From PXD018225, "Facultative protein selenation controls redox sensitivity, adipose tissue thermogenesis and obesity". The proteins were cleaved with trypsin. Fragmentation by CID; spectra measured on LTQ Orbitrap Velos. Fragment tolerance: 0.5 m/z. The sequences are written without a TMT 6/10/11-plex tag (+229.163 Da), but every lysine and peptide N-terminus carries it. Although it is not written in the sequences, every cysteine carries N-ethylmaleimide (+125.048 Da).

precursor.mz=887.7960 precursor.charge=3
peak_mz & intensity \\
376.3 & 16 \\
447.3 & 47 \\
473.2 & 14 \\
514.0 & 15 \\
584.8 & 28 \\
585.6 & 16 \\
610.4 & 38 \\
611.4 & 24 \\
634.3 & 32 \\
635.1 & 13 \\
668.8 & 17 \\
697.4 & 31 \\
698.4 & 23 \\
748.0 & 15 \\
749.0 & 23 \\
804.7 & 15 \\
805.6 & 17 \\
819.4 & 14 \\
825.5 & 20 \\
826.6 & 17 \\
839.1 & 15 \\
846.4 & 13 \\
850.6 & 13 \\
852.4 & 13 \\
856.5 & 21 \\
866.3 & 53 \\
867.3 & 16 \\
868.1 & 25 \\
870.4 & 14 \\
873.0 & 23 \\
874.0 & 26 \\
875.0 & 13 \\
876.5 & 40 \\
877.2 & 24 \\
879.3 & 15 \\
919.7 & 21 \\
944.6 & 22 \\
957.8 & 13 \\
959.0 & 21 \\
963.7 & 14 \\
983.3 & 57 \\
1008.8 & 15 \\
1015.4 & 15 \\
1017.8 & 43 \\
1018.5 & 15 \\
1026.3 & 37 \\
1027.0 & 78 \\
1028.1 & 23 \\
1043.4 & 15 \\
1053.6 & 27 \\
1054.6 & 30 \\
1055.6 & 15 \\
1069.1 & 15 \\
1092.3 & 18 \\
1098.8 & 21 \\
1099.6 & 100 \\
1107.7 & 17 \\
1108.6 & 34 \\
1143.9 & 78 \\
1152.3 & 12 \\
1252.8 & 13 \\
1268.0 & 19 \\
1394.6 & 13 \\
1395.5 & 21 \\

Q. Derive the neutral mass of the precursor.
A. The neutral mass is 2660.366 Da, from (m/z − 1.00728) × 3.

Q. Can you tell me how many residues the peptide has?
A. Residues: 17.

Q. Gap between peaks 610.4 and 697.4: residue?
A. The difference is 87.0, which corresponds to serine (S), residue mass 87.0.

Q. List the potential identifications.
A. HFIEQGINVCLCQSYAK (prob. 0.99)

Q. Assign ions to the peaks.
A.
y1 376.3
y2 447.3
b8²⁺ 584.8
y3 610.4
b9²⁺ 634.3
y4 697.4
y10²⁺ or b11²⁺ 804.7
y5 825.5
a5 856.5
b13²⁺ 983.3
y14²⁺ or b14-H2O²⁺ 1017.8
b14²⁺ 1026.3
y6 1053.6
b7 1054.6
b7+i 1055.6
b16²⁺ 1143.9
y8 1394.6

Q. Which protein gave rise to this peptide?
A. Aspartate aminotransferase, mitochondrial (Got2, P05202), residues 263 to 279.

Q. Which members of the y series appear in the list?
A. y1, y2, y3, y4, y5, y6 and y8.

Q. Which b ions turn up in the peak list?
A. b7, b8, b9, b13, b14 and b16.